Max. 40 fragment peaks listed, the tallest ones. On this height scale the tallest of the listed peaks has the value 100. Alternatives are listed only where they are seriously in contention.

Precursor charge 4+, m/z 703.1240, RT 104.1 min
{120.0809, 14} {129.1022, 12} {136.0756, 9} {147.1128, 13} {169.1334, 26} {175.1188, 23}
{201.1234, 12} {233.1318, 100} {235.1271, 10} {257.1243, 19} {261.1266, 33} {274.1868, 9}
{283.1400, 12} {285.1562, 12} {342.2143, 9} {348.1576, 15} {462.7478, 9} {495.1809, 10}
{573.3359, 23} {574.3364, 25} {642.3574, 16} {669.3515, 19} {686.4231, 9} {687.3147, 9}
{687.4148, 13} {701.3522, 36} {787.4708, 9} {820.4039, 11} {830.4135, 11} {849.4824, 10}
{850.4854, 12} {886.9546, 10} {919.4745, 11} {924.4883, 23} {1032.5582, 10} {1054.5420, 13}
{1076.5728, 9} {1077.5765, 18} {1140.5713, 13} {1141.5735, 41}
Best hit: KVQQELSRPGM[Oxidation]LEM[Oxidation]LLPGQPEAVAR
How sure: 60%
Alternative assignments: anything else - 40%
Peak labels:
{120.0809, 14}(unassigned) {129.1022, 12}(unassigned) {136.0756, 9}(unassigned) {147.1128, 13}(unassigned) {169.1334, 26}(unassigned) {175.1188, 23}(y1)
{201.1234, 12}(unassigned) {233.1318, 100}(unassigned) {235.1271, 10}(unassigned) {257.1243, 19}(unassigned) {261.1266, 33}(unassigned) {274.1868, 9}(unassigned)
{283.1400, 12}(unassigned) {285.1562, 12}(unassigned) {342.2143, 9}(unassigned) {348.1576, 15}(unassigned) {462.7478, 9}(y9 2+) {495.1809, 10}(unassigned)
{573.3359, 23}(unassigned) {574.3364, 25}(unassigned) {642.3574, 16}(y6) {669.3515, 19}(unassigned) {686.4231, 9}(unassigned) {687.3147, 9}(unassigned)
{687.4148, 13}(unassigned) {701.3522, 36}(unassigned) {787.4708, 9}(unassigned) {820.4039, 11}(unassigned) {830.4135, 11}(b14 2+) {849.4824, 10}(unassigned)
{850.4854, 12}(unassigned) {886.9546, 10}(b15 2+) {919.4745, 11}(unassigned) {924.4883, 23}(y9) {1032.5582, 10}(unassigned) {1054.5420, 13}(unassigned)
{1076.5728, 9}(unassigned) {1077.5765, 18}(unassigned) {1140.5713, 13}(unassigned) {1141.5735, 41}(unassigned)

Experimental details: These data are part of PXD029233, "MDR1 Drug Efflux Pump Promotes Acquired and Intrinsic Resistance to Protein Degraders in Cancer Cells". The material is from Homo sapiens. Digestion enzyme: trypsin. The fragments were produced by HCD.